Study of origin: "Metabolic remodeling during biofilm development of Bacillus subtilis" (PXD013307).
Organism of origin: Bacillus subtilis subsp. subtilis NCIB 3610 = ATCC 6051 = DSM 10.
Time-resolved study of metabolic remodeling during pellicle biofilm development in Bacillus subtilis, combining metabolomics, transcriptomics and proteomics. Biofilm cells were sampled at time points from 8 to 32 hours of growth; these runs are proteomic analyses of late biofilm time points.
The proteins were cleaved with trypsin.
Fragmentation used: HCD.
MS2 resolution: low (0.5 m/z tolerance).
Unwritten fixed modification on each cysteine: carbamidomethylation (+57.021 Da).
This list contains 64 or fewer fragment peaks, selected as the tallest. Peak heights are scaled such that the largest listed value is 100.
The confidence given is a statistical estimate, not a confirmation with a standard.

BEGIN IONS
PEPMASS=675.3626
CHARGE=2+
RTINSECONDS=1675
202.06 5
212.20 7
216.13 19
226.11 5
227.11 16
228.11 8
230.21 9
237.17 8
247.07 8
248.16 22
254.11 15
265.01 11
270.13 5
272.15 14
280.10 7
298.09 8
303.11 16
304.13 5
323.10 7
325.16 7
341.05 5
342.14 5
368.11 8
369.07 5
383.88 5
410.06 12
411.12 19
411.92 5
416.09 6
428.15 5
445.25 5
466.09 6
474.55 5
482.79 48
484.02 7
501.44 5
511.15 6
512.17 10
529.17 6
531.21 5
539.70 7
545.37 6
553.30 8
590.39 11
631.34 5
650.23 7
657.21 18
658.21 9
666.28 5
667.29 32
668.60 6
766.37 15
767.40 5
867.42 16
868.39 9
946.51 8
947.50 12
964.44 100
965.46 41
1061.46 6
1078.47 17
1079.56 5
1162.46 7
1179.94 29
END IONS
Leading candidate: AVTNPTVNSYKR
Probability: 99%
Molecular formula: C58H96N18O19
Share of listed intensity explained: 53%
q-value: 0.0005
Protein match: Glutamine synthetase (glnA, P12425)
Protein's organism: Bacillus subtilis
Measured neutral mass: 1348.711 Da
Peak labels:
m/z 254.11: b3-H2O
m/z 272.15: b3
m/z 303.11: y2
m/z 368.11: b4-H2O
m/z 482.79: y8++
m/z 539.70: y9++
m/z 553.30: y4
m/z 590.39: y10++
m/z 650.23: y5-NH3
m/z 667.29: y5
m/z 766.37: y6
m/z 767.40: y6 M+1
m/z 867.42: y7
m/z 868.39: y7 M+1
m/z 946.51: y8-H2O
m/z 947.50: y8-NH3
m/z 964.44: y8
m/z 965.46: y8 M+1
m/z 1061.46: y9-NH3
m/z 1078.47: y9
m/z 1079.56: y9 M+1
m/z 1162.46: y10-NH3